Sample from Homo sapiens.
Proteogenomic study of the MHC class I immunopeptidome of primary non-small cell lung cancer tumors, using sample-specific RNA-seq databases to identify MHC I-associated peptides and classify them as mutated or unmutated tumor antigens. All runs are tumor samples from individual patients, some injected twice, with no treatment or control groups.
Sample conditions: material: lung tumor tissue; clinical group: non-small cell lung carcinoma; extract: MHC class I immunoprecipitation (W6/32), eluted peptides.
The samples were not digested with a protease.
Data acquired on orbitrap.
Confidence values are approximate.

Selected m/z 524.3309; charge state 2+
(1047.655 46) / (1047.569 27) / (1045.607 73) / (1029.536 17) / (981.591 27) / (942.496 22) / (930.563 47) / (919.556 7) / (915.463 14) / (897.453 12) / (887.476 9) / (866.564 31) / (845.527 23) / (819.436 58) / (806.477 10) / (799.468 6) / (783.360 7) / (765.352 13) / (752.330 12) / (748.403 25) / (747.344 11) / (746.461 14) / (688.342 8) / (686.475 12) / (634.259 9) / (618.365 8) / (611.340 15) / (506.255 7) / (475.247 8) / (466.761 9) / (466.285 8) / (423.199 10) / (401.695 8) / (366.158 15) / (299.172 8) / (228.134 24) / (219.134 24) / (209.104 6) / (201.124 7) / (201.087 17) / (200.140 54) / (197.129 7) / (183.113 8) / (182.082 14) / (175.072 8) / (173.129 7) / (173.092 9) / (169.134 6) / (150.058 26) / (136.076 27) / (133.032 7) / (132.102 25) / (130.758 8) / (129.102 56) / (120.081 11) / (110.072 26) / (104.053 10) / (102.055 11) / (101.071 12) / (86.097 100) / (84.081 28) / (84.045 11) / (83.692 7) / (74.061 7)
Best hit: KLKAKYPSL
Conf.: low
Alternative assignments: KIAQFIKSL, low
More than one peptide fits the precursor and some of the fragments.
Neutral mass: 1046.647 Da
Peak assignments for the first candidate:
- immonium K-NH3, 84.081
- immonium L/I, 86.097
- y1, 132.102
- immonium Y, 136.076
- y2-H2O, 201.124
- y2, 219.134
- y7, 806.477
- y8, 919.556
- prec, 1047.655